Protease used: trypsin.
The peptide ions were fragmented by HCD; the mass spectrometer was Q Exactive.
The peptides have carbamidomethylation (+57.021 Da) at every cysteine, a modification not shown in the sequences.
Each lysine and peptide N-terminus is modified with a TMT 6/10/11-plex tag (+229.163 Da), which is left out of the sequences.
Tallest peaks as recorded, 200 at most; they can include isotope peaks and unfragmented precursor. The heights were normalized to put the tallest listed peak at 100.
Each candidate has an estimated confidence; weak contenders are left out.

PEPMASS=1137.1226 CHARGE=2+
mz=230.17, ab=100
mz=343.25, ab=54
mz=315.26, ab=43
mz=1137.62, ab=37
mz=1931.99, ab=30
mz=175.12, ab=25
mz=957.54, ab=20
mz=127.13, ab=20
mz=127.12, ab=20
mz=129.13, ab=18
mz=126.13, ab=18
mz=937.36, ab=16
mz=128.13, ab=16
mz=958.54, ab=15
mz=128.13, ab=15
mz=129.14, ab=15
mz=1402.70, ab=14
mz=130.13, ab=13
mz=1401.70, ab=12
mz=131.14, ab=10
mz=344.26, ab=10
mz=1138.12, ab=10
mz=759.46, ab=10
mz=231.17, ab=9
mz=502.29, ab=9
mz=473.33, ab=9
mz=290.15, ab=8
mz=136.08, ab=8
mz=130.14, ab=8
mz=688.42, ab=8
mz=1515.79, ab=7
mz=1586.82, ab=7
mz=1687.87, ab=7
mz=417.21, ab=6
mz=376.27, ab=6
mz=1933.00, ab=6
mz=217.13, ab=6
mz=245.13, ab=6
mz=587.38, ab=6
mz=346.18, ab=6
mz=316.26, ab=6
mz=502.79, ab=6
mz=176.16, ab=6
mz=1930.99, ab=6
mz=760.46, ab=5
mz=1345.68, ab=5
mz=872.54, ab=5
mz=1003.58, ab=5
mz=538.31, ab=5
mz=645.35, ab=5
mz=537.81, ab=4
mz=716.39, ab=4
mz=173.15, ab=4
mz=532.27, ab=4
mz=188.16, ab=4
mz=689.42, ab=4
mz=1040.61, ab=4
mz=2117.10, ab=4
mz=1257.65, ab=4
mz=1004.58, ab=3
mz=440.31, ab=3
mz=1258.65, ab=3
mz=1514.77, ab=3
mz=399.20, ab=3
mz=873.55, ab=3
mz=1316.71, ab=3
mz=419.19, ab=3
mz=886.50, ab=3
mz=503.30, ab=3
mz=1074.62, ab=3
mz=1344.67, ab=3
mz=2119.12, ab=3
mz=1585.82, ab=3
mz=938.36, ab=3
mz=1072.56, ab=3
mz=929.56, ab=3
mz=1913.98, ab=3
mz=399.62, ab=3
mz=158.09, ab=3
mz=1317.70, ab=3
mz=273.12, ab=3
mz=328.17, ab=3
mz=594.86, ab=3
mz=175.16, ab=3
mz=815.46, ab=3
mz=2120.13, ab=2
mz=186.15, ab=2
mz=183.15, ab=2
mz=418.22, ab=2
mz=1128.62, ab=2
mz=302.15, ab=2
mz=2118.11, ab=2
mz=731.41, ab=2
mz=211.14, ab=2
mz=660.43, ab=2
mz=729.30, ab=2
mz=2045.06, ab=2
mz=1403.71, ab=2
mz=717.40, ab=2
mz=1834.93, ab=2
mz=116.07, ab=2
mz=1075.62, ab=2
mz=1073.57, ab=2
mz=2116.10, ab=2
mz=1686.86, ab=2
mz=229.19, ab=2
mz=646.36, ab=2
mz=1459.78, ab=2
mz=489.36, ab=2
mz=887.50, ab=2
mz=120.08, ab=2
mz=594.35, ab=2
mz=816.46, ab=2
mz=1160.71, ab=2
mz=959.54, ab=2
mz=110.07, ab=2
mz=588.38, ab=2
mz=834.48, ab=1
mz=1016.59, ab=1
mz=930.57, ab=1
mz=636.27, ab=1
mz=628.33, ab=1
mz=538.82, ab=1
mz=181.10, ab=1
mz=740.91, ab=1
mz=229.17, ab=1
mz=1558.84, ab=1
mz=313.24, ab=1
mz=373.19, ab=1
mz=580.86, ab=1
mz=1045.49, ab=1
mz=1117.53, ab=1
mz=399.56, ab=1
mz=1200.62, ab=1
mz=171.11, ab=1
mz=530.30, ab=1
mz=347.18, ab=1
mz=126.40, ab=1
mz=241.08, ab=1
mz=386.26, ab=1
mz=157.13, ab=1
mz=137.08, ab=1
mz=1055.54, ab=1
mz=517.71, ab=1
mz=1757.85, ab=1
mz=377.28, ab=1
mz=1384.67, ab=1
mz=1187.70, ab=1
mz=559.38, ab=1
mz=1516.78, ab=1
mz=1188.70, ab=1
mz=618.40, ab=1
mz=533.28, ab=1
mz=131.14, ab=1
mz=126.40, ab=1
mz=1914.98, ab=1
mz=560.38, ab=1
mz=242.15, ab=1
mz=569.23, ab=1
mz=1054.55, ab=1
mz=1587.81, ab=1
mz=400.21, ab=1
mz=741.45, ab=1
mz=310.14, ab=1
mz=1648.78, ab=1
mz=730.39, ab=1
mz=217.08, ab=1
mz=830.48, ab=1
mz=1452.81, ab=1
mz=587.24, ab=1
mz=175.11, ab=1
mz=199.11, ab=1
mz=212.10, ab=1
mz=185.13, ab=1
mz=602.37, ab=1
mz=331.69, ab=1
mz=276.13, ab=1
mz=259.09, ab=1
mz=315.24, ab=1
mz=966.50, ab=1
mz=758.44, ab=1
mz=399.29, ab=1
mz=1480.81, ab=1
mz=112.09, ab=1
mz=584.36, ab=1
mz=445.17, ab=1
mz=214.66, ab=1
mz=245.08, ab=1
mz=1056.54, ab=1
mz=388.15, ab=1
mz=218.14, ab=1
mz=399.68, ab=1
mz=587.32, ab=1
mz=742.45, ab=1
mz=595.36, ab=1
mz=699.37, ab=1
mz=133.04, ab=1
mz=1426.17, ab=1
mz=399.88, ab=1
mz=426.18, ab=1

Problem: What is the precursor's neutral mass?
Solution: 2272.231 Da, the result of (m/z minus 1.00728) times 2.

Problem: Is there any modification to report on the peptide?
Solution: None.

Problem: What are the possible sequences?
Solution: LPFTALGSGQDAAVALLEDR (0.99)

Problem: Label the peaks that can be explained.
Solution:
- 175.12: y1
- 290.15: y2
- 419.19: y3
- 532.27: y4
- 645.35: y5
- 716.39: y6
- 815.46: y7
- 886.50: y8
- 957.54: y9
- 1072.56: y10
- 1200.62: y11
- 1257.65: y12
- 1344.67: y13
- 1401.70: y14
- 1514.77: y15
- 1585.82: y16
- 1686.86: y17
- 1930.99: y19
- 343.25: b1
- 440.31: b2
- 587.38: b3
- 688.42: b4
- 759.46: b5
- 872.54: b6
- 929.56: b7
- 1016.59: b8
- 1316.71: b11
- 158.09: y1-NH3
- 273.12: y2-NH3
- 628.33: y5-NH3
- 699.37: y6-NH3
- 1054.55: y10-H2O
- 1055.54: y10-NH3
- 1384.67: y14-NH3
- 1913.98: y19-NH3
- 741.45: b5-H2O
- 315.26: a1
- 559.38: a3
- 660.43: a4
- 1128.62: p-NH3++
- 157.13: int AL-CO
- 171.11: int LG
- 185.13: int AL
- 217.08: int ED-CO
- 217.13: int PF-CO
- 242.15: int ALG
- 245.08: int ED
- 245.13: int PF
- 328.17: int PFT-H2O
- 346.18: int PFT
- 388.15: int SGQD
- 417.21: int PFTA
- 530.30: int PFTAL
- 112.09: imm(R-NH3)
- 120.08: imm(F)
- 230.17: cleaved tag
- 126.13: reporter
- 127.12: reporter
- 127.13: reporter
- 128.13: reporter
- 128.13: reporter
- 129.13: reporter
- 129.14: reporter
- 130.13: reporter
- 130.14: reporter
- 131.14: reporter
- 131.14: reporter
- 218.14: int PF-CO isotope
- 231.17: cleaved tag isotope
- 316.26: a1 isotope
- 344.26: b1 isotope
- 347.18: int PFT isotope
- 418.22: int PFTA isotope
- 533.28: y4 isotope
- 588.38: b3 isotope
- 646.36: y5 isotope
- 689.42: b4 isotope
- 717.40: y6 isotope
- 742.45: b5-H2O isotope
- 760.46: b5 isotope
- 816.46: y7 isotope
- 873.55: b6 isotope
- 887.50: y8 isotope
- 930.57: b7 isotope
- 958.54: y9 isotope
- 959.54: y9 2nd isotope
- 1056.54: y10-NH3 isotope
- 1073.57: y10 isotope
- 1258.65: y12 isotope
- 1317.70: b11 isotope
- 1402.70: y14 isotope
- 1403.71: y14 2nd isotope
- 1914.98: y19-NH3 isotope

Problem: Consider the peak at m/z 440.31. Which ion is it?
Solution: Assignment for m/z 440.31: b2, i.e. the first 2 residues (LP), charge 1+.

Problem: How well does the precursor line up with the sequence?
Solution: The calculated m/z equals 1137.1206; accordingly, the error equals +1.8 ppm.

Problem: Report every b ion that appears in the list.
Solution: b1, b2, b3, b4, b5, b6, b7, b8 and b11.